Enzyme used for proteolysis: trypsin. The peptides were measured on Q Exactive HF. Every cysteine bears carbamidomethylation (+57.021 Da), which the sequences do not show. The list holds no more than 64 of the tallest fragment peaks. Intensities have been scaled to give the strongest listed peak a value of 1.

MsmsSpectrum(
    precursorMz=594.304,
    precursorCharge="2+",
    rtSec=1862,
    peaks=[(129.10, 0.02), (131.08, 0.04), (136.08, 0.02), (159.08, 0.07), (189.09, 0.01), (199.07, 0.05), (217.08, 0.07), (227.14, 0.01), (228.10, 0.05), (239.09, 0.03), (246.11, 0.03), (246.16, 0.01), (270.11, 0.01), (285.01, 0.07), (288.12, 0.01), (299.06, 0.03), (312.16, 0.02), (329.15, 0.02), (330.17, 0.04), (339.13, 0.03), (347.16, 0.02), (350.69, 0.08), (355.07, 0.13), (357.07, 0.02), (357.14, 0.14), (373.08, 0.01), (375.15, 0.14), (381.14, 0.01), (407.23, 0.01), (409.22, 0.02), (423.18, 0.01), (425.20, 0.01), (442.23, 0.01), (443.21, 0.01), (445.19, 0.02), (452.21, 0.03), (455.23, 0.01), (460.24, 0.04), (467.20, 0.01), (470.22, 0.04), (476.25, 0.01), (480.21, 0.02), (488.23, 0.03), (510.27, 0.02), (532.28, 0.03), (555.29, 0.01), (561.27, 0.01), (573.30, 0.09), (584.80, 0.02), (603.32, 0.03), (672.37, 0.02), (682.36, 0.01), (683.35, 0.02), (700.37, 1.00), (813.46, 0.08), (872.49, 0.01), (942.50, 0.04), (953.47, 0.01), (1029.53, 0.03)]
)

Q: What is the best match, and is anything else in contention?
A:
  SASEIPANTAAR - almost certain, 99%

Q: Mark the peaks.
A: 700.37 [y_7], 357.14 [b_4-H2O], 375.15 [b_4], 350.69 [y_7++], 813.46 [y_8], 217.08 [int(SE)], 159.08 [b_2], 228.10 [b_3-H2O], 199.07 [int(SE-H2O)], 470.22 [b_5-H2O], 330.17 [int(SEI)], 460.24 [a_5], 131.08 [a_2], 942.50 [y_9], 246.11 [b_3], 488.23 [b_5], 1029.53 [y_10], 603.32 [y_6], 532.28 [y_5], 347.16 [a_4], 683.35 [y_7-NH3], 312.16 [int(SEI-H2O)], 288.12 [int(ASE)], 270.11 [int(ASE-H2O)], 455.23 [int(PANTA)], 246.16 [y_2], 189.09 [int(SE-CO)], 407.23 [y_8++], 682.36 [y_7-H2O]